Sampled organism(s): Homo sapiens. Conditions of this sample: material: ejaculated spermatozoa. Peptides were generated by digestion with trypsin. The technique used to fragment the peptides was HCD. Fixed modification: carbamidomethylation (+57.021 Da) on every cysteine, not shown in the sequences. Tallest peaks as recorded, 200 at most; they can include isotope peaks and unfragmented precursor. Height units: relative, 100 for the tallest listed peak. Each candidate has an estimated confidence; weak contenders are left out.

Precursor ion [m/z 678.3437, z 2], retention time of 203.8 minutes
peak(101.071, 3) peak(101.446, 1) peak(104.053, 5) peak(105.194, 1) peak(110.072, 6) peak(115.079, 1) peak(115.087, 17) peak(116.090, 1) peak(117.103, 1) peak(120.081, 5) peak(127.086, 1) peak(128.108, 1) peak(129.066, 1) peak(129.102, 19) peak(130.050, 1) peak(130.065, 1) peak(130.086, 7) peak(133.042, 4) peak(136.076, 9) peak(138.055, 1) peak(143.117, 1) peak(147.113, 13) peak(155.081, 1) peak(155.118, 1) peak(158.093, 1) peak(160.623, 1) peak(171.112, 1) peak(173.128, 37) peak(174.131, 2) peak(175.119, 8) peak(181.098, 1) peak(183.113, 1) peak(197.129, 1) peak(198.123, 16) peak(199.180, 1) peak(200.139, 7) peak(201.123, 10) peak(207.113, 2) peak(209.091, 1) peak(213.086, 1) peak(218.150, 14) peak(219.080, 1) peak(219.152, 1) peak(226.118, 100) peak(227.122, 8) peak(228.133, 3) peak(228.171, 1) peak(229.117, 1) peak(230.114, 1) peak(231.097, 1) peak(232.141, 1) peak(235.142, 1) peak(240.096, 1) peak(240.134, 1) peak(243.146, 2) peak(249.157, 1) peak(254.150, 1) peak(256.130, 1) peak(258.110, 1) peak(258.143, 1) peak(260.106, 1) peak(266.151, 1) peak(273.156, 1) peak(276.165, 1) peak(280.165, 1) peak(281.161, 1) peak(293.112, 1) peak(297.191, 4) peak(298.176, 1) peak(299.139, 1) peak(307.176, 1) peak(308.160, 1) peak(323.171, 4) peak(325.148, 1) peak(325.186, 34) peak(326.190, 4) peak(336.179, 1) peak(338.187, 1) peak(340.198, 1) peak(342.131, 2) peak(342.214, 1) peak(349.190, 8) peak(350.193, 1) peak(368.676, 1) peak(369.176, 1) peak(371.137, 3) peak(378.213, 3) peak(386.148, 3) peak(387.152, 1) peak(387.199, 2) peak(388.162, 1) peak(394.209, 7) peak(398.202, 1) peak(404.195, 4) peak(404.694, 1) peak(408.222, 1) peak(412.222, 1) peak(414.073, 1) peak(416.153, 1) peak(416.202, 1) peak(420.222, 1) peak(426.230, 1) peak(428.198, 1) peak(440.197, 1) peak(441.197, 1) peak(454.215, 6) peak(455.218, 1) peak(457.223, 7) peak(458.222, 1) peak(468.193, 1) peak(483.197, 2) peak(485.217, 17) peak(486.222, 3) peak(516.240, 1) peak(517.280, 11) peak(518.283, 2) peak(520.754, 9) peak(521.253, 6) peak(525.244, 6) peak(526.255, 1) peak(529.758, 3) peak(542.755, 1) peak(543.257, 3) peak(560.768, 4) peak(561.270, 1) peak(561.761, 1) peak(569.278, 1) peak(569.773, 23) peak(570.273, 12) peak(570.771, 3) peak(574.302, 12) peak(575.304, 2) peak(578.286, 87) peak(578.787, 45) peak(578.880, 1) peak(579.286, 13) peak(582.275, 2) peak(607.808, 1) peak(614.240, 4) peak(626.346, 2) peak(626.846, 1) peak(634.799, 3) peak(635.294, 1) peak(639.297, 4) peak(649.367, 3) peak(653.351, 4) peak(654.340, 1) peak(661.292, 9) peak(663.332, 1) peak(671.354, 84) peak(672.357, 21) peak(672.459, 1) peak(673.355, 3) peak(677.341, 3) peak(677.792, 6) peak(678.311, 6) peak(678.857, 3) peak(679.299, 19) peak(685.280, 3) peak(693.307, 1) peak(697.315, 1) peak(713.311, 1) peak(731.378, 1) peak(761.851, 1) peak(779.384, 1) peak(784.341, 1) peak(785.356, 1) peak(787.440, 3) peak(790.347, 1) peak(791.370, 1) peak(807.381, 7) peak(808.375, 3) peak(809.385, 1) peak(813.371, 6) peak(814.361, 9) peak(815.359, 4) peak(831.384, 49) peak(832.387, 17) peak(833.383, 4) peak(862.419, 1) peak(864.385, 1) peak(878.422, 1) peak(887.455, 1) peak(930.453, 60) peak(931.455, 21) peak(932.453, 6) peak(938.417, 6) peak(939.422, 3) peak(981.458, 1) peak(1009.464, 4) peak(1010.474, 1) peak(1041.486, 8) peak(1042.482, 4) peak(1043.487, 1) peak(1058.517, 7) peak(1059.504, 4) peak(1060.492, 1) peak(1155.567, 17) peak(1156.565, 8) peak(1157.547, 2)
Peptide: SLPQVCPGPAMAK - 0.99
Formula: C58H98N16O17S2
Intensity explained: 74%
Cleavages seen: 10 of 12
From protein: IQ domain-containing protein N (IQCN, Q9H0B3)
Position in protein: 440-452
Neutral mass: 1354.673 Da
Ions assigned: {"101.071": "imm Q", "104.053": "imm M", "127.086": "internal PG-CO", "129.102": "y1-H2O", "130.086": "y1-NH3", "133.042": "imm C(cam)", "147.113": "y1", "155.081": "internal PG", "173.128": "a2", "174.131": "a2 13C", "183.113": "b2-H2O", "198.123": "internal PQ-CO", "200.139": "y2-H2O", "201.123": "b2", "218.150": "y2", "219.152": "y2 13C", "226.118": "internal PQ", "227.122": "internal PQ 13C", "228.133": "internal QV", "260.106": "internal VC", "280.165": "b3-H2O", "298.176": "b3", "323.171": "internal PGPA", "325.186": "internal PQV", "326.190": "internal PQV 13C", "336.179": "y7++", "349.190": "y3", "350.193": "y3 13C", "388.162": "internal QVC", "408.222": "b4-H2O", "426.230": "b4", "485.217": "internal PQVC", "486.222": "internal PQVC 13C", "517.280": "y5", "518.283": "y5 13C", "529.758": "y10++", "569.773": "y11-NH3++", "570.273": "y11-NH3++ 13C", "570.771": "y11-NH3++ 13C2", "574.302": "y6", "575.304": "y6 13C", "578.286": "y11++", "578.787": "y11++ 13C", "579.286": "y11++ 13C2", "671.354": "y7", "672.357": "y7 13C", "673.355": "y7 13C2", "814.361": "y8-NH3", "815.359": "y8-NH3 13C", "831.384": "y8", "832.387": "y8 13C", "833.383": "y8 13C2", "930.453": "y9", "931.455": "y9 13C", "932.453": "y9 13C2", "1041.486": "y10-NH3", "1042.482": "y10-NH3 13C", "1043.487": "y10-NH3 13C2", "1058.517": "y10", "1155.567": "y11", "1156.565": "y11 13C"}